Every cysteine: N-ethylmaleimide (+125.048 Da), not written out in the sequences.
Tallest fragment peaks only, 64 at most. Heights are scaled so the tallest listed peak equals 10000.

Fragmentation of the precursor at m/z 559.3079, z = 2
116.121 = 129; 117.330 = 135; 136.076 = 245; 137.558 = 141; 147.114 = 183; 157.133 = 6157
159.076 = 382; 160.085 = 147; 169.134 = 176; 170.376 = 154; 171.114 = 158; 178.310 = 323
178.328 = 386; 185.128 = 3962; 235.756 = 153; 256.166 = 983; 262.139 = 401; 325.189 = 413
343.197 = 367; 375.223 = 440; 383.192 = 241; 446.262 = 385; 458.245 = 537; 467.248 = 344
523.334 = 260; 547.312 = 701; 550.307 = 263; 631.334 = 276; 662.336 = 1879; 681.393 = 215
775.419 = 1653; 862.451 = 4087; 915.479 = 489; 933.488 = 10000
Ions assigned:
147.114,y(1) +K
262.139,y(2) +D
375.223,y(3) +L
446.262,y(4) +A
547.312,y(5) +T
662.336,y(6) +D
775.419,y(7) +L
862.451,y(8) +S
933.488,y(9) +A
467.248,y(9)++
185.128,b(2) +AL
256.166,b(3) +A
343.197,b(4) +S
915.479,y(9)-H2O
458.245,y(9)-H2O++
325.189,b(4)-H2O
157.133,a(2)
550.307,prec-H2O++
159.076,internal-AS
Top hit: ALASLDTALDK
Estimated confidence: 0.99
PTMs: none
Formula: C48H84N12O18
Calculated monoisotopic mass: 1116.6027 Da
Precursor mass error: -1.3 ppm
Matched intensity: 91%
Order taken from the database: A1-L2

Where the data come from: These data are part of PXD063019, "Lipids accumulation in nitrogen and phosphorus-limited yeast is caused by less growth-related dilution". The study's record names Yarrowia lipolytica and Rhodotorula toruloides. Sample conditions: strain: IFO0880; material: cells; method: label-free data-dependent acquisition, Orbitrap Fusion Lumos. Protein cleavage by trypsin. Ion dissociation was performed by HCD.